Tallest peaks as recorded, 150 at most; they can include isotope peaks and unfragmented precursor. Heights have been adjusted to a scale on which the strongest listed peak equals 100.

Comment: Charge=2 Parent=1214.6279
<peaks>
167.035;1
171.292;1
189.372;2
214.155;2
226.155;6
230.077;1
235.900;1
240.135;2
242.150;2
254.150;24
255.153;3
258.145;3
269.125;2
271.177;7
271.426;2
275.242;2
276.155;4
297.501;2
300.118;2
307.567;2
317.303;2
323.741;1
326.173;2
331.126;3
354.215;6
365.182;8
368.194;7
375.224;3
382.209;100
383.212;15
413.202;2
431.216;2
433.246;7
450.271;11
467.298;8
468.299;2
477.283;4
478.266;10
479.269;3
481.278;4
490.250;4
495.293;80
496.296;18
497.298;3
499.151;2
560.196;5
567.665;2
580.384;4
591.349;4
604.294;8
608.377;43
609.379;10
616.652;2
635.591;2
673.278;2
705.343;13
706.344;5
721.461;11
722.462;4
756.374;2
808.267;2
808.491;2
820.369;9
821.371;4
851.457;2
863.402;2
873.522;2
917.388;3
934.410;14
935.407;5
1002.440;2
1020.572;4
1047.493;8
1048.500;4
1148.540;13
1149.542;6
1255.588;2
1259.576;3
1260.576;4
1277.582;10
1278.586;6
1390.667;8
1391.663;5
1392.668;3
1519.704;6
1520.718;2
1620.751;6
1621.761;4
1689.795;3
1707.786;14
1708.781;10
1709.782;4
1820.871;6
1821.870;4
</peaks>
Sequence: [+26.0157]-LNQLLLSTEIETLNDTNDVEK
Confidence: 0.85
Runners-up: another sequence or form, 0.15
Monoisotopic mass: 2427.2381 Da
Precursor mass error: +1.3 ppm
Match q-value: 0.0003
Species: Flavobacterium johnsoniae
Residues the ladder does not order: L1-N2, E20-K21
Peak assignments:
- int QL-CO, 214.155
- a2, 226.155
- int ND, 230.077
- int QL, 242.150
- b2, 254.150
- b2 M+1, 255.153
- y2-H2O, 258.145
- y2, 276.155
- int NDT, 331.126
- a3, 354.215
- b3-NH3, 365.182
- y3, 375.224
- b3, 382.209
- b3 M+1, 383.212
- int LSTE, 431.216
- a4, 467.298
- a4 M+1, 468.299
- b4-H2O, 477.283
- b4-NH3, 478.266
- b4-NH3 M+1, 479.269
- y4, 490.250
- b4, 495.293
- b4 M+1, 496.296
- b4 M+2, 497.298
- a5, 580.384
- b5-NH3, 591.349
- y5, 604.294
- b5, 608.377
- b5 M+1, 609.379
- y6, 705.343
- y6 M+1, 706.344
- b6, 721.461
- b6 M+1, 722.462
- b7, 808.491
- y7, 820.369
- y7 M+1, 821.371
- y8-NH3, 917.388
- y8, 934.410
- y8 M+1, 935.407
- b9-H2O, 1020.572
- y9, 1047.493
- y9 M+1, 1048.500
- y10, 1148.540
- y10 M+1, 1149.542
- y11-H2O, 1259.576
- y11-H2O M+1, 1260.576
- y11, 1277.582
- y11 M+1, 1278.586
- y12, 1390.667
- y12 M+1, 1391.663
- y12 M+2, 1392.668
- y13, 1519.704
- y13 M+1, 1520.718
- y14, 1620.751
- y14 M+1, 1621.761
- y15-H2O, 1689.795
- y15, 1707.786
- y15 M+1, 1708.781
- y15 M+2, 1709.782
- y16, 1820.871
- y16 M+1, 1821.870

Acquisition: The material is from Flavobacterium johnsoniae UW101. Sample details: strain: UW101; extract: SDS-PAGE gel bands, trypsin digest. Proteins were digested with trypsin. MS used: Orbitrap Fusion Lumos.